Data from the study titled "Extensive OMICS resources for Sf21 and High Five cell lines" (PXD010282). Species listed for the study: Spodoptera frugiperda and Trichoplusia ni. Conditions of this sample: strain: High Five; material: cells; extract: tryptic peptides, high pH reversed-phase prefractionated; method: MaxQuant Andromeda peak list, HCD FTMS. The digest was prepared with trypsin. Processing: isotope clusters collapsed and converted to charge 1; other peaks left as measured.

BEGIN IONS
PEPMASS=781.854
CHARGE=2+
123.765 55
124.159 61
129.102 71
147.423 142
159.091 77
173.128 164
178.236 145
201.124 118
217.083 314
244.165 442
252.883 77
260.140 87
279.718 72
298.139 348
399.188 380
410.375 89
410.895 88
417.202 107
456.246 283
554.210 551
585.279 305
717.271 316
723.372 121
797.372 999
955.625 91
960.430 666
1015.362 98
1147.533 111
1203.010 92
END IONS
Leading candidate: DTVTWYPDEPDPK (0.99)
Modifications: none | Explained intensity: 75% | Bonds covered: 7 of 12 | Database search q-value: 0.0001 | Protein match: Uncharacterized protein LOC113505716 (LOC113505716, A0A7E5WU11) | Organism: Trichoplusia ni
Annotation: 129.102 y1-H2O, 159.091 immonium W, 173.128 int(TV-CO), 201.124 int(TV), 217.083 b2, 244.165 y2, 298.139 b3-H2O, 399.188 y7 2+, 417.202 b4, 456.246 y4, 554.210 int(PDEPD), 585.279 y5, 797.372 y7, 960.430 y8